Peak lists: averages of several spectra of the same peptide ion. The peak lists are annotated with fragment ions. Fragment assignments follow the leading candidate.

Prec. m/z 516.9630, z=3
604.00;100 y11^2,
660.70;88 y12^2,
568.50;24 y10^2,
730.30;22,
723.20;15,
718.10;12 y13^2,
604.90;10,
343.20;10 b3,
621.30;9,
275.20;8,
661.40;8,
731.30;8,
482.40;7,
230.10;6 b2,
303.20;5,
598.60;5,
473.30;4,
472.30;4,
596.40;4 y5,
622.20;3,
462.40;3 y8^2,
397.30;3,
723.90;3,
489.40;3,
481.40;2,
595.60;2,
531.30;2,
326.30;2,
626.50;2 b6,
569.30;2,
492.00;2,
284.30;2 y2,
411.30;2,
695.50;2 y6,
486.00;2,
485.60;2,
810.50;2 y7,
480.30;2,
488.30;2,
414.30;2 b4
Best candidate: NDIAVLLDVVVNHK
Probability: 0.99
Competing matches: none
Mods: none
Calculated monoisotopic mass: 1547.8671 Da
Matched intensity: 65%
Backbone bonds with an ion: 9 of 13
Protein match: Cytoplasmic alpha-amylase (amyA, P26612)
Location: 93-106
Organism: Escherichia coli

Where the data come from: Organism(s): Escherichia coli. The spectra were recorded with CID fragmentation. Fragment m/z values are accurate only to about 0.5.